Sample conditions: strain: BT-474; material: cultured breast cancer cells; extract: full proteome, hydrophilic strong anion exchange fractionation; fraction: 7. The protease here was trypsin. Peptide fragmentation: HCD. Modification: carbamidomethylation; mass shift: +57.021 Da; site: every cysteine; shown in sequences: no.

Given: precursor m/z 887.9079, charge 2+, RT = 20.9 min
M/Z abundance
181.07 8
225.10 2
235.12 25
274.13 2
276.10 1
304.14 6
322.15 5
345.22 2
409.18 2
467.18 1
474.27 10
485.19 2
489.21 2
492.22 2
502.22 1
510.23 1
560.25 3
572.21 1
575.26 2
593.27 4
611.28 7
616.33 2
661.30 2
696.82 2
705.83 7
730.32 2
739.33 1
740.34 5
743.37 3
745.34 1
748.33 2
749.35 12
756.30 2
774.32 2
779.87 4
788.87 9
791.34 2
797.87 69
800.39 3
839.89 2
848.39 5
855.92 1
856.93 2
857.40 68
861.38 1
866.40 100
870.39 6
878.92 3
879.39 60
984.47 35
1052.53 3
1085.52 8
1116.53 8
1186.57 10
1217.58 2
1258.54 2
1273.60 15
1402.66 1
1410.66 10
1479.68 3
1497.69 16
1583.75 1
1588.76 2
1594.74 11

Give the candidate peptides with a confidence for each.
#1 [+43.0058]-HPSHSTTPSGPGDEVAR [almost certain, 99%]

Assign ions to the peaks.
- 181.07: b1
- 225.10: internal SH
- 304.14: internal PSH-H2O
- 322.15: internal PSH
- 345.22: y3
- 409.18: internal PSHS
- 474.27: y4
- 502.22: b4
- 510.23: internal PSHST
- 611.28: internal PSHSTT
- 696.82: y14-H2O++
- 705.83: y14++
- 740.34: y15-H2O++
- 743.37: y7
- 749.35: y15++
- 788.87: y16-H2O++
- 791.34: b7
- 797.87: y16++
- 800.39: y8
- 870.39: b8-H2O
- 879.39: p-NH3++
- 984.47: y10
- 1085.52: y11
- 1186.57: y12
- 1273.60: y13
- 1410.66: y14
- 1479.68: y15-H2O
- 1497.69: y15
- 1594.74: y16

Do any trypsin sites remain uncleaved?
There are none.

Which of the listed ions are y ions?
y3, y4, y7, y8, y10, y11, y12, y13, y14, y15 and y16.

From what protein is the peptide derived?
Arfaptin-2 (ARFIP2, P53365), residues 70 to 86.

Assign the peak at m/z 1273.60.
The m/z 1273.60 peak is y13, meaning the last 13 residues (STTPSGPGDEVAR), charge 1+.